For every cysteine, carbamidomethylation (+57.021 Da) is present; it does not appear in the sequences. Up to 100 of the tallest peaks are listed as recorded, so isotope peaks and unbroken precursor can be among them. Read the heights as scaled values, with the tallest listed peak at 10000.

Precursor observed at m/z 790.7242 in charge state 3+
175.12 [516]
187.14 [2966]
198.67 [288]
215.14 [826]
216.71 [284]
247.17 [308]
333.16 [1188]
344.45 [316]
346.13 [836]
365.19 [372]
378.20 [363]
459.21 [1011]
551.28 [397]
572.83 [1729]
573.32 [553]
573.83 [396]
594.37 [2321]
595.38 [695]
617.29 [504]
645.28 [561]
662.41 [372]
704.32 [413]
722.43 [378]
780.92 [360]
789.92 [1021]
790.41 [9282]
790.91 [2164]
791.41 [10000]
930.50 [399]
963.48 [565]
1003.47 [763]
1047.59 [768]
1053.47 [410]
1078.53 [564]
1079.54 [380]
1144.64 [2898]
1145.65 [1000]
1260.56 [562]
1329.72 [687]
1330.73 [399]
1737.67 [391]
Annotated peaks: y1 at 175.12; a2 at 187.14; b2 at 215.14; internal ETD at 346.13; internal ETDL at 459.21; internal PPEVQ at 551.28; y10²⁺ at 572.83; y10²⁺ isotope at 573.32; y5 at 594.37; y5 isotope at 595.38; y6 at 722.43; y16²⁺ at 963.48; y9 at 1047.59; y18²⁺ at 1078.53; y10 at 1144.64; y10 isotope at 1145.65
Plausible peptides:
1. TLTETDLYCEPPEVQPPPKR 90%
PTMs: only the fixed ones
Chemical formula: C104H164N26O35S
Theoretical neutral mass: 2369.1573 Da
Precursor mass error: -2.8 ppm
Taxon: Homo sapiens
Order not shown by the fragments: T1-L2, T3-E4, T5-E10, P12-V14, P16-K19

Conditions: This sample is of Homo sapiens origin. Conditions of this sample: material: retinal pigment epithelium, organelle-enriched fraction; clinical group: no AMD (Minnesota Grading System stage 1). Proteins were proteolysed with trypsin. The data come from Orbitrap Fusion Lumos.